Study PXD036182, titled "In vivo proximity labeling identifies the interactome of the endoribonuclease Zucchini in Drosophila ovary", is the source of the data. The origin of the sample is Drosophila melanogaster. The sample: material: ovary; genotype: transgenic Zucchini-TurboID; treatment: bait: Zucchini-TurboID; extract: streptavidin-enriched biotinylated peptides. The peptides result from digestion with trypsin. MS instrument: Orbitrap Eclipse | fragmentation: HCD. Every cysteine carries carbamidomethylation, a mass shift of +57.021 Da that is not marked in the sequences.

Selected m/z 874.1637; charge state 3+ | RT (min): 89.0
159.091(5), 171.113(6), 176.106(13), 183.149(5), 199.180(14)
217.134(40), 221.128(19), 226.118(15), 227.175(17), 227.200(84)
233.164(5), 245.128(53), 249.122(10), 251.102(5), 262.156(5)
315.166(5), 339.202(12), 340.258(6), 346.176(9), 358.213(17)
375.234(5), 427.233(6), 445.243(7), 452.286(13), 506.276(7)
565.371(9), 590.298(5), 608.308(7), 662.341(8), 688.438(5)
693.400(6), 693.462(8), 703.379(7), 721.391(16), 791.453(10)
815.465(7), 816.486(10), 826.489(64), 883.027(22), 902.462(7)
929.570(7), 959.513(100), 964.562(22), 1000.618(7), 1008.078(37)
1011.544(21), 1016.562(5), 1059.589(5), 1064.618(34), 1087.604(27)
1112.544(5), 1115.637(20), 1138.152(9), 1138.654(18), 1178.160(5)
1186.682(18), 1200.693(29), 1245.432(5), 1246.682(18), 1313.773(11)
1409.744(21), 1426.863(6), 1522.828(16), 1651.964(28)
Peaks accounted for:
m/z 199.180: internal-LL-CO
m/z 217.134: internal-PF-CO
m/z 221.128: a2+
m/z 226.118: internal-PQ
m/z 227.175: internal-LL
m/z 245.128: internal-PF
m/z 249.122: b2+
m/z 251.102: internal-SY
m/z 339.202: internal-LPQ
m/z 340.258: internal-LLL
m/z 346.176: b3+
m/z 358.213: internal-PFL
m/z 445.243: internal-PFLS
m/z 452.286: internal-LPQL
m/z 565.371: internal-PQLLL
m/z 608.308: internal-PFLSY
m/z 662.341: y6+
m/z 693.462: internal-PQLLLK
m/z 721.391: internal-PFLSYL
m/z 791.453: y21+++
m/z 826.489: y15++
m/z 883.027: y16++
m/z 959.513: y9+
m/z 964.562: y17++
m/z 1008.078: y18++
m/z 1064.618: y19++
m/z 1087.604: y10+
m/z 1138.152: y20++
m/z 1138.654: y20++ 13C
m/z 1178.160: y21-NH3++
m/z 1186.682: y21++
m/z 1200.693: y11+
m/z 1313.773: y12+
m/z 1426.863: y13+
m/z 1651.964: y15+
Peptide: FTPFLSYLPQLLLKPTVGESTLR (0.99)
Molecular formula: C125H198N28O33 | Calculated mass: 2619.4676 Da | Mass error: +0.6 ppm | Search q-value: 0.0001 | Protein: LD45266p (Dmel\CG1575, Q9W3K4) | Species: Drosophila melanogaster | Measured neutral mass: 2619.469 Da | Order not shown by the fragments: F1-T2, P9-Q10, P15-V17, G18-R23